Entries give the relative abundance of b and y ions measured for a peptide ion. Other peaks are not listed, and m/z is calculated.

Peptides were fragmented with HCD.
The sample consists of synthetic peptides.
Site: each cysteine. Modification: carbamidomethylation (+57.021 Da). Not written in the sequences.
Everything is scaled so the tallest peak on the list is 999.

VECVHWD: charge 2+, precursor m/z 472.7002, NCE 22
134.045 | 34 "y1"
229.118 | 551 "b2"
320.124 | 72 "y2"
358.645 | 62 "y5^2+"
389.149 | 81 "b3"
423.166 | 51 "y6^2+"
457.183 | 176 "y3"
488.217 | 11 "b4"
556.251 | 114 "y4"
625.276 | 72 "b5"
716.282 | 999 "y5"
845.325 | 469 "y6"

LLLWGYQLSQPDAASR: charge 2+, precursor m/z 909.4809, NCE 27
175.119 | 41 "y1"
227.175 | 521 "b2"
262.151 | 99 "y2"
333.188 | 90 "y3"
340.259 | 355 "b3"
404.225 | 160 "y4"
519.252 | 27 "y5"
526.339 | 145 "b4"
536.773 | 6 "y10^2+"
583.360 | 107 "b5"
616.305 | 999 "y6"
618.304 | 26 "y11^2+"
646.815 | 7 "y12^2+"
739.855 | 322 "y13^2+"
744.363 | 244 "y7"
746.424 | 91 "b6"
796.397 | 165 "y14^2+"
831.396 | 675 "y8"
852.939 | 13 "y15^2+"
874.482 | 129 "b7"
944.480 | 411 "y9"
987.566 | 98 "b8"
1072.538 | 360 "y10"
1074.598 | 32 "b9"
1202.657 | 53 "b10"
1235.601 | 219 "y11"
1292.623 | 665 "y12"
1478.702 | 221 "y13"
1485.774 | 7 "b13"
1556.811 | 7 "b14"
1591.786 | 58 "y14"
1704.870 | 3 "y15"

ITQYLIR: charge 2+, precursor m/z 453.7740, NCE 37
175.119 | 700 "y1"
215.139 | 151 "b2"
282.679 | 5 "y4^2+"
288.203 | 292 "y2"
343.198 | 16 "b3"
401.287 | 423 "y3"
506.261 | 72 "b4"
564.350 | 989 "y4"
619.345 | 10 "b5"
692.409 | 966 "y5"
793.457 | 999 "y6"